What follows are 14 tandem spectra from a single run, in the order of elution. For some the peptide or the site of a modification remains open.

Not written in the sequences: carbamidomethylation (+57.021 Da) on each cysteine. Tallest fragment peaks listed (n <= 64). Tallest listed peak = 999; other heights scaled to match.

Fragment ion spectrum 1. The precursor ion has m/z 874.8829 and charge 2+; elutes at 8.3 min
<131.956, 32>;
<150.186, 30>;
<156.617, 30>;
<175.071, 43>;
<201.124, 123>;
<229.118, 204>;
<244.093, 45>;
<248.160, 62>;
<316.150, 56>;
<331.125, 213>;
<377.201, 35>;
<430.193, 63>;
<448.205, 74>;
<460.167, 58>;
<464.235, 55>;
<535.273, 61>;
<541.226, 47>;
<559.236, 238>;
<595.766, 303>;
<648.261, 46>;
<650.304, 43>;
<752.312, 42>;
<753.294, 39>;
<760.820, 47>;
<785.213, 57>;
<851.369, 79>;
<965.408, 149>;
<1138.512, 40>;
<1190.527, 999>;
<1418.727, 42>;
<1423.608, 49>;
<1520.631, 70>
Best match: VESDQPQNSNDASETK (confidence 99%)
Monoisotopic mass: 1747.7497 Da | Precursor mass error: +0.9 ppm
Ions assigned: 201.12 (a2), 229.12 (b2), 244.09 (DQ internal), 248.16 (y2), 316.15 (b3), 331.13 (SDQ internal), 377.20 (y3), 460.17 (ESDQ internal), 464.24 (y4), 535.27 (y5), 541.23 (b5-18), 559.24 (b5), 595.77 (y11^2), 650.30 (y6), 752.31 (y14-17^2), 760.82 (y14^2), 851.37 (y8), 965.41 (y9), 1190.53 (y11), 1520.63 (y14)

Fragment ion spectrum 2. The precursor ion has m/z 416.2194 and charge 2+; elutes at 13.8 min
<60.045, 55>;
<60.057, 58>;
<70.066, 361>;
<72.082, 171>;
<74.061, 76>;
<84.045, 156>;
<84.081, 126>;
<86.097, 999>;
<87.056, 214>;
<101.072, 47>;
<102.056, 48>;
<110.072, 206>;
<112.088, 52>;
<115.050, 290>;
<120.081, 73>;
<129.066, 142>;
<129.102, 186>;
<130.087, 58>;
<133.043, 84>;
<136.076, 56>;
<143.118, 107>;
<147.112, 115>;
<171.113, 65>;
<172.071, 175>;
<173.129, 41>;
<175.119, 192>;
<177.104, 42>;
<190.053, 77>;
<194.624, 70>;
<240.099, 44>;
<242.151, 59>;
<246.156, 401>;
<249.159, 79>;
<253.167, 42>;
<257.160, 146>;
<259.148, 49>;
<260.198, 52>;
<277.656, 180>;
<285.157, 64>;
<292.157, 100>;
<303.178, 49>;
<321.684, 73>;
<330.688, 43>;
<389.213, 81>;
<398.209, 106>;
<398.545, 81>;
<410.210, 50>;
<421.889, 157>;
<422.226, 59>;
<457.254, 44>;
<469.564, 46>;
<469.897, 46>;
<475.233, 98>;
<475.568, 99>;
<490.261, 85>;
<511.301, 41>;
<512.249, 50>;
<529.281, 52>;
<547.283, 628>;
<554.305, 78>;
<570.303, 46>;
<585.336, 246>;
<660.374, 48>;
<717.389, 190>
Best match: [Carbamyl]-AGLGTGGQK (confidence 99%)
Monoisotopic mass: 830.4246 Da | Precursor mass error: -0.5 ppm
Ions assigned: 74.06 (imm(T)), 84.05 (imm(Q-17)), 84.08 (imm(K-17)), 86.10 (imm(L/I)), 87.06 (a1), 101.07 (imm(Q)), 115.05 (b1), 129.10 (y1-18), 130.09 (y1-17), 143.12 (GL-28 internal), 147.11 (y1), 171.11 (GL internal), 172.07 (b2), 257.16 (a3), 285.16 (b3), 321.68 (y7-18^2), 330.69 (y7^2), 389.21 (y4), 490.26 (y5), 547.28 (y6), 660.37 (y7), 717.39 (y8)

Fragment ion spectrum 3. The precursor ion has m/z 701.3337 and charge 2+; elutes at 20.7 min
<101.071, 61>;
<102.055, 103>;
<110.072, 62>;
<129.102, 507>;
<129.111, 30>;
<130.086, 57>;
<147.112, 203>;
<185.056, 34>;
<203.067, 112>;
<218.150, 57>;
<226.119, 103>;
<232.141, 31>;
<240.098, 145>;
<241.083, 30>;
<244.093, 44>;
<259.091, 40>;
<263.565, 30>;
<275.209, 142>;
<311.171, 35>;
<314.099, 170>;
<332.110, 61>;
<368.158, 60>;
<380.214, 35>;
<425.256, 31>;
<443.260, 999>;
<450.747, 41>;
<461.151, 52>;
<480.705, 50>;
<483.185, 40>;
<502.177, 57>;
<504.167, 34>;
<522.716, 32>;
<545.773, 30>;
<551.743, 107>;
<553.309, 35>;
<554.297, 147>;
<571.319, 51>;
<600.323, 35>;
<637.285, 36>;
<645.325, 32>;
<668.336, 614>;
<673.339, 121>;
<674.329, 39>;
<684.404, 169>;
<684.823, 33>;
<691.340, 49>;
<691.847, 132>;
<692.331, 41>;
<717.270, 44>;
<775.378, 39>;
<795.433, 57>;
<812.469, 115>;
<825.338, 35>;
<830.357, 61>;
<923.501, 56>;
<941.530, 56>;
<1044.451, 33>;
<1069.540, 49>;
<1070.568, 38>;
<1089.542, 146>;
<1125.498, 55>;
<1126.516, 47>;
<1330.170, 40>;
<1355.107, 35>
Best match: DSEEQQLQPQAK via the M+1 peak (confidence 90%)
Monoisotopic mass: 1399.6579 Da
Ions assigned: 101.07 (imm(Q)), 102.06 (imm(E)), 129.10 (y1-18), 130.09 (y1-17), 147.11 (y1), 185.06 (b2-18), 203.07 (b2), 218.15 (y2), 226.12 (QP internal), 241.08 (EE-18 internal), 259.09 (EE internal), 314.10 (b3-18), 332.11 (b3), 443.26 (y4), 461.15 (b4), 554.30 (y5-17), 571.32 (y5), 684.40 (y6), 692.33 (precursor-17^2), 717.27 (b6), 795.43 (y7-17), 812.47 (y7), 830.36 (b7), 923.50 (y8-17)

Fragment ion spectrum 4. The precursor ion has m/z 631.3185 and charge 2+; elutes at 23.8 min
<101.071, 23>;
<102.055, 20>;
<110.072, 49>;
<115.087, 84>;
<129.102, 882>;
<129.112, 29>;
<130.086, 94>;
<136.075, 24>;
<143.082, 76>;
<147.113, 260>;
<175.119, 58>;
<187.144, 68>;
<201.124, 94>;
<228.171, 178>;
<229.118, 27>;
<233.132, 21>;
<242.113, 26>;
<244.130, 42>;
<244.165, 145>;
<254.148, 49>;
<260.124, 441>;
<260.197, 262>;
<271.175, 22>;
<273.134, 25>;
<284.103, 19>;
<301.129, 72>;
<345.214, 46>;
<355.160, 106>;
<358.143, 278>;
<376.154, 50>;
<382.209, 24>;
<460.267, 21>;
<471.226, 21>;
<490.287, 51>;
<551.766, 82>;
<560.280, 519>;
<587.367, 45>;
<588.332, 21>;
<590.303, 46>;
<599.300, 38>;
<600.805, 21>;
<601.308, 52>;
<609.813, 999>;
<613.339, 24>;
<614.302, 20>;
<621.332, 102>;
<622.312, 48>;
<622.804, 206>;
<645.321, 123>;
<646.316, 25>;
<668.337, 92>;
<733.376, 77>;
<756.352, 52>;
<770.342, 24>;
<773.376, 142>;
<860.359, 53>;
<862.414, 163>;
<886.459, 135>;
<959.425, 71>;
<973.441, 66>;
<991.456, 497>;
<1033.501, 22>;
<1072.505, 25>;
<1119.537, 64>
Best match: [Carbamyl]-VKEENETEIK (confidence 99%)
Monoisotopic mass: 1260.6198 Da | Precursor mass error: +2.1 ppm
Ions assigned: 102.06 (imm(E)), 115.09 (a1), 129.10 (y1-18), 130.09 (y1-17), 143.08 (b1), 147.11 (y1), 254.15 (b2-17), 260.20 (y2), 271.18 (b2), 382.21 (b3-18), 490.29 (y4), 551.77 (y9-17^2), 560.28 (y9^2), 622.31 (precursor-18^2), 622.80 (precursor-17^2), 733.38 (y6), 862.41 (y7), 973.44 (y8-18), 991.46 (y8)

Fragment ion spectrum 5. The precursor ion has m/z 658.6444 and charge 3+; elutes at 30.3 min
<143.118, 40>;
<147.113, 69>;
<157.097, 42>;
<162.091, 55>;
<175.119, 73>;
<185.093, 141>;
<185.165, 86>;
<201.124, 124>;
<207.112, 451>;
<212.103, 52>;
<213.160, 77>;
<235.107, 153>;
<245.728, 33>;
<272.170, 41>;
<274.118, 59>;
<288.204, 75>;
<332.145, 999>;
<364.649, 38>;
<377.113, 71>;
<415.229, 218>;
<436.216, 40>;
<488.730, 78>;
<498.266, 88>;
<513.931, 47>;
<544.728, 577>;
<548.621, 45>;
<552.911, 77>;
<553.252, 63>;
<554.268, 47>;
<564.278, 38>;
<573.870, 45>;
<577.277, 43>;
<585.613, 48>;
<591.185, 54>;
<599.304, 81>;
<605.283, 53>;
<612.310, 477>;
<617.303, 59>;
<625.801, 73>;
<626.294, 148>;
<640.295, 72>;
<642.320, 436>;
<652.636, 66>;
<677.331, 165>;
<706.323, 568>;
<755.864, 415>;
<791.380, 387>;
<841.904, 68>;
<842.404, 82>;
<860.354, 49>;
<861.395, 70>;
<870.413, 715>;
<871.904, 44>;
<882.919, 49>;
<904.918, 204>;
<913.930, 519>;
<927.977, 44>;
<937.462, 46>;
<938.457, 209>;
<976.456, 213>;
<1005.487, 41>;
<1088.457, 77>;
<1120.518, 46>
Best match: FSGTAVYENPQRESSSSK (confidence 90%)
Monoisotopic mass: 1972.9126 Da | Precursor mass error: -0.6 ppm
Ions assigned: 147.11 (y1), 207.11 (a2), 235.11 (b2), 274.12 (b3-18), 652.64 (precursor-18^3), 706.32 (y12^2), 755.86 (y13^2), 791.38 (y14^2), 841.90 (y15^2), 842.40 (y15^2 M+1), 870.41 (y16^2), 904.92 (y17-18^2), 913.93 (y17^2), 1005.49 (y9)

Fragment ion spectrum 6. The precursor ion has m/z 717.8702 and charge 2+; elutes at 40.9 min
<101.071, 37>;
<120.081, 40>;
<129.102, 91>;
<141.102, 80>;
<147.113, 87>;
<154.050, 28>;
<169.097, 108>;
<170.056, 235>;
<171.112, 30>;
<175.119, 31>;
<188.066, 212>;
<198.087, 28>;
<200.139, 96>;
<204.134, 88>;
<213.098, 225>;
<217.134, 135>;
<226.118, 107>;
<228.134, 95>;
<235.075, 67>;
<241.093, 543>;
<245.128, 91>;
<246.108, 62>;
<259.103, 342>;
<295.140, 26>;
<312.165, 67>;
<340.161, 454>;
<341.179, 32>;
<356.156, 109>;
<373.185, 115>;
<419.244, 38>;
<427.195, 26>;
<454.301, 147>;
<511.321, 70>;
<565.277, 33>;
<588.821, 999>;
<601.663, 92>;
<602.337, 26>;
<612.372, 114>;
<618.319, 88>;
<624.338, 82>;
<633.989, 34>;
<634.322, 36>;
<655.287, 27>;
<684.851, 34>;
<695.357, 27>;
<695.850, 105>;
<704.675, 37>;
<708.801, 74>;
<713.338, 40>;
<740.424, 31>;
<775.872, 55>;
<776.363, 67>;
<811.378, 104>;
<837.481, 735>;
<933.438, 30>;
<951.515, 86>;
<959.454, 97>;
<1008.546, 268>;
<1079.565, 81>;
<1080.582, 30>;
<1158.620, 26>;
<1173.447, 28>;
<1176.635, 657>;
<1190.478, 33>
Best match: [Carbamyl]-GSAPAGNPGATGPPLK (confidence 99%)
Monoisotopic mass: 1433.7263 Da | Precursor mass error: -0.3 ppm
Ions assigned: 129.10 (y1-18), 141.10 (AP-28 internal), 147.11 (y1), 169.10 (AP internal), 170.06 (b2-18), 188.07 (b2), 226.12 (PAG internal), 241.09 (b3-18), 259.10 (b3), 340.16 (PAGN internal), 356.16 (b4), 419.24 (y9^2), 427.20 (b5), 454.30 (y4), 511.32 (y5), 588.82 (y13^2), 612.37 (y6), 624.34 (y14^2), 740.42 (y8), 837.48 (y9), 951.52 (y10), 1008.55 (y11), 1158.62 (y13-18), 1176.64 (y13)

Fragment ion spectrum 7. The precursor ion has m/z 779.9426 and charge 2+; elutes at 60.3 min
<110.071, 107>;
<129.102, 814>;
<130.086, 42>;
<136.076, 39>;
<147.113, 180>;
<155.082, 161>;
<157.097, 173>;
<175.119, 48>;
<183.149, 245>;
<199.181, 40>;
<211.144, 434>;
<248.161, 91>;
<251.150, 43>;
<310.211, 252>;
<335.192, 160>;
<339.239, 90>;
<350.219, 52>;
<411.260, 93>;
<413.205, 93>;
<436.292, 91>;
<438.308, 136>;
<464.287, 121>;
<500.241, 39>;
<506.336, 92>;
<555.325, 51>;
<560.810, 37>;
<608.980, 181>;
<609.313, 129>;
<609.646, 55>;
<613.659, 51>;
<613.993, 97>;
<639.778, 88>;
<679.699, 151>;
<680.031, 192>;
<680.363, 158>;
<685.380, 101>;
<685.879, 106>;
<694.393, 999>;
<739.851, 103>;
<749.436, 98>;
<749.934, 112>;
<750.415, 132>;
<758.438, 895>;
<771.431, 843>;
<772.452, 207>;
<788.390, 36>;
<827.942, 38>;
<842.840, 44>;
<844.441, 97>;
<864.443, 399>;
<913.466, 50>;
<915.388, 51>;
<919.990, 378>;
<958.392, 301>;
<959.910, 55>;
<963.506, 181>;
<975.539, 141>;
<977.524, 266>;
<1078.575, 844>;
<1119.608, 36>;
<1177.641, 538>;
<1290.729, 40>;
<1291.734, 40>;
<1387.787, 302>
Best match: [Carbamyl]-KPIVTINTNSISTK (confidence 99%)
Monoisotopic mass: 1557.8726 Da | Precursor mass error: -1.3 ppm
Ions assigned: 129.10 (y1-18), 130.09 (y1-17), 147.11 (y1), 183.15 (PI-28 internal), 211.14 (PI internal), 248.16 (y2), 251.15 (b2-18), 310.21 (PIV internal), 335.19 (y3), 411.26 (PIVT internal), 464.29 (b4-17), 685.88 (y13-17^2), 694.39 (y13^2), 771.43 (precursor-17^2), 864.44 (y8), 977.52 (y9), 1078.58 (y10), 1177.64 (y11), 1290.73 (y12), 1291.73 (y12 M+1), 1387.79 (y13)

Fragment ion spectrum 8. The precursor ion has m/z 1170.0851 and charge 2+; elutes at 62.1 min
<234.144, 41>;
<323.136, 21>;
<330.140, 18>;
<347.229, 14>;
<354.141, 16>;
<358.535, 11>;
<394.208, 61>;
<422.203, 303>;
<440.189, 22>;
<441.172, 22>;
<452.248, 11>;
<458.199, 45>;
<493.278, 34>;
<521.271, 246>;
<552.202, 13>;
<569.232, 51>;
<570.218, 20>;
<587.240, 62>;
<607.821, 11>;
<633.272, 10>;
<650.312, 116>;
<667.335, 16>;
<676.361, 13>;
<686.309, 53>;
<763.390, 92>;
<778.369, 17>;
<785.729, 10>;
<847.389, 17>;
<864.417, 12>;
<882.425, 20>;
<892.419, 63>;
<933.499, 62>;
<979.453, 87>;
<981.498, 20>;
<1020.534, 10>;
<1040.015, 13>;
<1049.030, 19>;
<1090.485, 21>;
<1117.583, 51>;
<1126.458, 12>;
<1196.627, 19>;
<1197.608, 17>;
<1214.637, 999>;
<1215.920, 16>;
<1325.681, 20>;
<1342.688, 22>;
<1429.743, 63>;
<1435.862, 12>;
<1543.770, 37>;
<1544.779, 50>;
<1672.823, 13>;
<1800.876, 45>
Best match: QNPVVEQNSQPPSGLSSNQLSK via the M+1 peak (confidence 90%)
Monoisotopic mass: 2337.1561 Da
Ions assigned: 234.14 (y2), 323.14 (b3-17), 330.14 (QNS internal), 347.23 (y3), 422.20 (b4-17), 452.25 (PPSGL internal), 458.20 (QNSQ internal), 521.27 (b5-17), 607.82 (y12^2), 650.31 (b6-17), 667.34 (b6), 676.36 (y6), 763.39 (y7), 778.37 (b7-17), 892.42 (b8-17), 933.50 (y9), 979.45 (b9-17), 1020.53 (y10), 1040.02 (y20-17^2), 1117.58 (y11), 1196.63 (y12-18), 1197.61 (y12-17), 1214.64 (y12), 1342.69 (y13), 1543.77 (y15), 1544.78 (y15 M+1), 1800.88 (y17)

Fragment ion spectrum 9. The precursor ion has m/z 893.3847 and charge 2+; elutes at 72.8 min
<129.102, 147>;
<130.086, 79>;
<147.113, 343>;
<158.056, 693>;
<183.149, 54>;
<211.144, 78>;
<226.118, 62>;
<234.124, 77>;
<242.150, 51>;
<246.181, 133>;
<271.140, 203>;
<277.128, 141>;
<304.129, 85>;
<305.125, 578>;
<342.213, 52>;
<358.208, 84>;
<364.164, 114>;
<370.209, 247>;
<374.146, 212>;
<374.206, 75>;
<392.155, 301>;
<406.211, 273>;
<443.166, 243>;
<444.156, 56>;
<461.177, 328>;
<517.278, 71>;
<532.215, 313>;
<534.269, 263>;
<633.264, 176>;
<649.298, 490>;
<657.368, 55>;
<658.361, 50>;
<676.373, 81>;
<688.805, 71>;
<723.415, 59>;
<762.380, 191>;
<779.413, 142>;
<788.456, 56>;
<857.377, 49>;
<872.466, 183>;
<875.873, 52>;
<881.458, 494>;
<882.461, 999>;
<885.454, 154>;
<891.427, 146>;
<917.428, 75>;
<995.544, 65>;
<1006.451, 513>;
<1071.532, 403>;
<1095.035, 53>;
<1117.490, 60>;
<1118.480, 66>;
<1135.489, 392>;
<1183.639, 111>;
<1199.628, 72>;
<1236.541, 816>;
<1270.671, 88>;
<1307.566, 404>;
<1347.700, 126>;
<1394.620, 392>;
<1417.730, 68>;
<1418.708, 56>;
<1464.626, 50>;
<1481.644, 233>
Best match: [Carbamyl]-NFSSATEDEIDQCVK (confidence 99%)
Monoisotopic mass: 1784.7523 Da | Precursor mass error: +1.4 ppm
Ions assigned: 129.10 (y1-18), 130.09 (y1-17), 147.11 (y1), 158.06 (b1), 246.18 (y2), 277.13 (a2), 305.13 (b2), 364.16 (a3), 374.15 (b3-18), 392.16 (b3), 406.21 (y3), 461.18 (b4-18), 532.22 (b5-18), 534.27 (y4), 633.26 (b6-18), 649.30 (y5), 688.81 (y12-18^2), 762.38 (y6), 891.43 (y7), 1006.45 (y8), 1117.49 (y9-18), 1118.48 (y9-17), 1135.49 (y9), 1236.54 (y10), 1307.57 (y11), 1394.62 (y12), 1464.63 (y13-17), 1481.64 (y13)

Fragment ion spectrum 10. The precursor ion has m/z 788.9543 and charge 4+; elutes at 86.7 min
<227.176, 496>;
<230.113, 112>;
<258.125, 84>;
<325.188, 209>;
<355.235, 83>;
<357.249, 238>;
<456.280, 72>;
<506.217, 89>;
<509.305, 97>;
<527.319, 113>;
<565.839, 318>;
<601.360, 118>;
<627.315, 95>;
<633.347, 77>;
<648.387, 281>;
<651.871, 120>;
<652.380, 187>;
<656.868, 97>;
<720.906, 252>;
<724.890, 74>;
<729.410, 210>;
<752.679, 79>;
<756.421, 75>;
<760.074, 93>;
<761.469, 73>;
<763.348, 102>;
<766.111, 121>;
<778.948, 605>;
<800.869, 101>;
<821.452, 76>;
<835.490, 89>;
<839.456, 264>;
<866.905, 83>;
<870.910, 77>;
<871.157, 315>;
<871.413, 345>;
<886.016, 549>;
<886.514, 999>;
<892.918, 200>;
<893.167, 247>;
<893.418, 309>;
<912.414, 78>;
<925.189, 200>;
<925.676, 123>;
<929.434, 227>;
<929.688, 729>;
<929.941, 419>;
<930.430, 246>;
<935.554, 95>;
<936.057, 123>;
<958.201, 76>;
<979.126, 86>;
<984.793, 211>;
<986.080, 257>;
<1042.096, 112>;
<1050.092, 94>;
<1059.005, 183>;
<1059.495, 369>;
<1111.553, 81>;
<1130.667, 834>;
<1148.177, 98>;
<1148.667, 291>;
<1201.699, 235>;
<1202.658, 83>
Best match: IIQTAQTTPVQTVTIVQQAPLGQHQLPIK via the M+1 peak (confidence 90%)
Monoisotopic mass: 3150.7765 Da
Ions assigned: 227.18 (b2), 325.19 (PVQ internal), 355.24 (b3), 357.25 (y3), 456.28 (b4), 509.31 (b5-18), 527.32 (b5), 565.84 (y10^2), 601.36 (y11^2), 656.87 (y12-17^2), 720.91 (y13-17^2), 729.41 (y13^2), 756.42 (b7), 778.95 (y14^2), 835.49 (y15^2), 839.46 (b8-18), 886.02 (y16^2), 886.51 (y16^2 M+1), 935.55 (y17^2), 936.06 (y17^2 M+1), 986.08 (y18^2), 1050.09 (y19^2), 1130.67 (y10), 1148.18 (y21^2), 1201.70 (y11)

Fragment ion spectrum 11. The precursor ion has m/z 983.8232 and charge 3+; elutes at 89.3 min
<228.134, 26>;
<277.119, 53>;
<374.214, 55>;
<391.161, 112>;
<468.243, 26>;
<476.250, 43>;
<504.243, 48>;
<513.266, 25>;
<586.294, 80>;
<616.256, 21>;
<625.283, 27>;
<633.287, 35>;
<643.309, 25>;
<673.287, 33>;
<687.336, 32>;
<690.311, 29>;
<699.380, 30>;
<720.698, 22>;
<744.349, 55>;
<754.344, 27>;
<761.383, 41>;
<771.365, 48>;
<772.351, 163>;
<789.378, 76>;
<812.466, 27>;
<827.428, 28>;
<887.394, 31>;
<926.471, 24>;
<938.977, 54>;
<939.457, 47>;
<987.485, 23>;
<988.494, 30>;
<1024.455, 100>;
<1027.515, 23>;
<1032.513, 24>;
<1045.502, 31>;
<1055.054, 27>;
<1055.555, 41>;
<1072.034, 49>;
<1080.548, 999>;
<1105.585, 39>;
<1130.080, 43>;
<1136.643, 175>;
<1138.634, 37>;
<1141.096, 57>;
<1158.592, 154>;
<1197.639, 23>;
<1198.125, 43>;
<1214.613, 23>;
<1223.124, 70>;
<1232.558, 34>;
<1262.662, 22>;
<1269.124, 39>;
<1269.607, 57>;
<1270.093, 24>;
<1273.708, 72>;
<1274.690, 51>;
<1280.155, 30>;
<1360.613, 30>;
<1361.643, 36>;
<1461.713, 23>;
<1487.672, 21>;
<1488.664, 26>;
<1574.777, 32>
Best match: FENLEGVPSVCSENIHPQVLLPDQAR via the M+1 peak (confidence 90%)
Monoisotopic mass: 2947.4498 Da
Ions assigned: 228.13 (NL internal), 277.12 (b2), 374.21 (y3), 391.16 (b3), 476.25 (a4), 504.24 (b4), 586.29 (y5), 616.26 (b5-17), 633.29 (b5), 673.29 (b6-17), 690.31 (b6), 699.38 (y6), 761.38 (a7), 771.37 (b7-18), 772.35 (b7-17), 789.38 (b7), 812.47 (y7), 938.98 (y16^2), 1072.03 (y19-17^2), 1080.55 (y19^2), 1130.08 (y20^2), 1136.64 (y10), 1158.59 (y21^2), 1223.12 (y22^2), 1232.56 (b11), 1273.71 (y11)

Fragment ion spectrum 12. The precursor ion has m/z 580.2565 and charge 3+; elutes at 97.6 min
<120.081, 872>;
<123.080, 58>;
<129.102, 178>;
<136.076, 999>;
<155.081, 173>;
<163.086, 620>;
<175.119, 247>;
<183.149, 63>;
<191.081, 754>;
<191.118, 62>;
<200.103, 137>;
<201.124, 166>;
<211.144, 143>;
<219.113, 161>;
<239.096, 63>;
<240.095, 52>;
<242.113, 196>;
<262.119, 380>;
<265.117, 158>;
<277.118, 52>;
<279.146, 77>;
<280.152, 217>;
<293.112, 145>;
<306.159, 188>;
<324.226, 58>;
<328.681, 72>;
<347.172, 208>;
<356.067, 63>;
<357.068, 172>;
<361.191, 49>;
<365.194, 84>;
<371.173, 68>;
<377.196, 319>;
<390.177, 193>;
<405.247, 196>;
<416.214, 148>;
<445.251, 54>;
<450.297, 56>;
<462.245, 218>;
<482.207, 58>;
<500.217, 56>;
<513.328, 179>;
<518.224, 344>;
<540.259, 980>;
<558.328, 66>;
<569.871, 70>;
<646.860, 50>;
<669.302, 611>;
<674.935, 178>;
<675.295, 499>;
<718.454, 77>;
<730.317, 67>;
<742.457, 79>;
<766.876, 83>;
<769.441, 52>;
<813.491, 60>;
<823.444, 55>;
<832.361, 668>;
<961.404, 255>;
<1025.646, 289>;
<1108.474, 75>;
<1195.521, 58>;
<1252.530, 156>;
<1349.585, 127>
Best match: [Carbamyl]-FAQPGSFEYEYAMR (confidence 99%)
Monoisotopic mass: 1737.7457 Da | Precursor mass error: +1.1 ppm
Ions assigned: 120.08 (imm(F)), 136.08 (imm(Y)), 155.08 (PG internal), 163.09 (a1), 175.12 (y1), 191.08 (b1), 200.10 (AQ internal), 242.11 (PGS internal), 262.12 (b2), 265.12 (EY-28 internal), 277.12 (FE internal), 293.11 (EY internal), 306.16 (y2), 377.20 (y3), 390.18 (b3), 518.22 (PGSFE internal), 540.26 (y4), 669.30 (y5), 675.30 (y11^2), 730.32 (y12-18^2), 832.36 (y6), 961.40 (y7), 1108.47 (y8), 1252.53 (y10), 1349.59 (y11)

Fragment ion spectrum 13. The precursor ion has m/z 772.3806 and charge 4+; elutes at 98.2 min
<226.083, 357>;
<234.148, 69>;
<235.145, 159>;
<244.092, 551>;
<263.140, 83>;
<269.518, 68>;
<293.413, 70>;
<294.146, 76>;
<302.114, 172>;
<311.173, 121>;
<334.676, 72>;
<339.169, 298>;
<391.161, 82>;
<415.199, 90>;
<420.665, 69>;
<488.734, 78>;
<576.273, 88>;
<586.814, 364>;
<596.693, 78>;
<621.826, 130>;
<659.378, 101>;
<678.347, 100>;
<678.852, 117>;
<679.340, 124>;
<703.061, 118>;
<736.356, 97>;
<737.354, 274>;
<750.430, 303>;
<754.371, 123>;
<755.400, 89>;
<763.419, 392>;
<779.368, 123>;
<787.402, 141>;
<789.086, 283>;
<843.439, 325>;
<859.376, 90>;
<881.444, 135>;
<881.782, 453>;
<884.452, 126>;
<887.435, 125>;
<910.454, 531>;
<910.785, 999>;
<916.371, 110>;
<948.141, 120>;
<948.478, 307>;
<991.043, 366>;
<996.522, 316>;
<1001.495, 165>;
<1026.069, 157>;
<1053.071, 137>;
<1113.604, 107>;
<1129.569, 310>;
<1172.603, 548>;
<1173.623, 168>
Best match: ENLSDYCVLGQRPMHLPNMNQLASLGK via the M+1 peak (confidence 60%)
Ions assigned: 226.08 (b2-18), 244.09 (b2), 339.17 (b3-18), 586.81 (y11^2), 881.44 (y23^3), 881.78 (y23^3 M+1), 910.45 (y24^3), 910.79 (y24^3 M+1), 948.14 (y25^3), 948.48 (y25^3 M+1), 996.52 (y18^2), 1053.07 (y19^2), 1172.60 (y11), 1173.62 (y21-18^2)

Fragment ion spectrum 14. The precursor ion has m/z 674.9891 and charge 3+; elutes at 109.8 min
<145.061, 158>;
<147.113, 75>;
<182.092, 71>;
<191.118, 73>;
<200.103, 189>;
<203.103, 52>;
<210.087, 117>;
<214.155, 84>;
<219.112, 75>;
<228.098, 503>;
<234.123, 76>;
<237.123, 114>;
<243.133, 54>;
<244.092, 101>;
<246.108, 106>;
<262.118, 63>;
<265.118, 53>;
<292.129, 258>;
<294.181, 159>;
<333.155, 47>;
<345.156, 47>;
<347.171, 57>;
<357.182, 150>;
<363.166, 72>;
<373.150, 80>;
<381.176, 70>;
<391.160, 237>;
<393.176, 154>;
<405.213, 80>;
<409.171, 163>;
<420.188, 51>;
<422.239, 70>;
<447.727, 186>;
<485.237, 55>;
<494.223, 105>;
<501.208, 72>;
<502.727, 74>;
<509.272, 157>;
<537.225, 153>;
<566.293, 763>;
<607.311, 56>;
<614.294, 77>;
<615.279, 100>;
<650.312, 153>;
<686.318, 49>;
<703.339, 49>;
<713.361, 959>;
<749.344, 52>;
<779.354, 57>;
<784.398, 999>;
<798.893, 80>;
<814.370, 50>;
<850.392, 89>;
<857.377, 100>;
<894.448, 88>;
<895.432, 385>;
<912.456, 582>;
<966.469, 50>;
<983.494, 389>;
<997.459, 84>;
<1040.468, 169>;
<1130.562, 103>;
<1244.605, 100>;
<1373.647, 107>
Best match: [Carbamyl]-TTYQIENFAQAFGSQFK (confidence 99%)
Monoisotopic mass: 2021.9483 Da | Precursor mass error: -1.4 ppm
Ions assigned: 145.06 (b1), 147.11 (y1), 191.12 (FA-28 internal), 200.10 (AQ internal), 219.11 (FA internal), 228.10 (b2-18), 234.12 (NF-28 internal), 237.12 (TY-28 internal), 243.13 (IE internal), 244.09 (EN internal), 246.11 (b2), 262.12 (NF internal), 265.12 (TY internal), 292.13 (YQ internal), 294.18 (y2), 333.16 (NFA internal), 345.16 (SQF-18 internal), 347.17 (FAQ internal), 357.18 (y6^2), 363.17 (SQF internal), 381.18 (a3), 391.16 (b3-18), 393.18 (TYQ internal), 405.21 (y3-17), 409.17 (b3), 420.19 (FGSQ internal), 422.24 (y3), 447.73 (y8-18^2), 485.24 (QIEN internal), 509.27 (y4), 537.23 (b4), 566.29 (y5), 614.29 (y11-17^2), 650.31 (b5), 713.36 (y6), 779.35 (b6), 784.40 (y7), 798.89 (y14-18^2), 894.45 (y8-18), 895.43 (y8-17), 912.46 (y8), 966.47 (y9-17), 983.49 (y9), 1040.47 (b8), 1130.56 (y10), 1244.61 (y11), 1373.65 (y12)

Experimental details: Sample organism: Homo sapiens. Conditions of this sample: strain: U2OS; treatment: hydroxyurea; time: 2 h; extract: His10-SUMO-2 conjugate purification (denaturing). Proteolysis: trypsin. The method of fragmentation was HCD.